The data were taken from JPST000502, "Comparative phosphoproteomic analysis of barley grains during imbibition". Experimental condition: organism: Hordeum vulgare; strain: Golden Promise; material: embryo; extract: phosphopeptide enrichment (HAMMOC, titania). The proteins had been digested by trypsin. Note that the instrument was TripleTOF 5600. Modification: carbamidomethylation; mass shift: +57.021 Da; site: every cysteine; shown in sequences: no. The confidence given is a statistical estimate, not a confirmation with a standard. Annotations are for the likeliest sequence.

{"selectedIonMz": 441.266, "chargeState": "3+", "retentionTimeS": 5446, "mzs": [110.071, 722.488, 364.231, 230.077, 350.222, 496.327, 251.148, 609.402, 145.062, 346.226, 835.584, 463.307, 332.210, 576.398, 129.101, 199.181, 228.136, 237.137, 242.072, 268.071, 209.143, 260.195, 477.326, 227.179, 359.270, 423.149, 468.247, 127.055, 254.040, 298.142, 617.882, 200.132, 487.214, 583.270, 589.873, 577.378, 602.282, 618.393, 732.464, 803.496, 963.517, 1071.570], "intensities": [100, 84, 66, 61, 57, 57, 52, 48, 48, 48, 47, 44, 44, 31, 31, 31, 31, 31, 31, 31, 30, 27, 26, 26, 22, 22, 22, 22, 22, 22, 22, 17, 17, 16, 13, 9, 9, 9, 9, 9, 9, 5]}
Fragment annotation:
m/z 260.195: y2+ +LK
m/z 359.270: y3+ +V
m/z 496.327: y4+ +H
m/z 609.402: y5+ +L
m/z 722.488: y6+ +L
m/z 835.584: y7+ +L
m/z 617.882: y11++
m/z 145.062: b2+ +SG
m/z 487.214: b5+ +DNL
m/z 963.517: b9+
m/z 129.101: y1-H2O+
m/z 583.270: b6-NH3+
m/z 350.222: LHV internal
m/z 110.071: imm. H
Best candidate: SGDNLLLLHVLK - firm
Formula: C60H104N16O17
Calculated monoisotopic mass: 1320.7765 Da
Backbone bonds with an ion: 8 of 11
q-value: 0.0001
Order taken from the database: D3-L5, L11-K12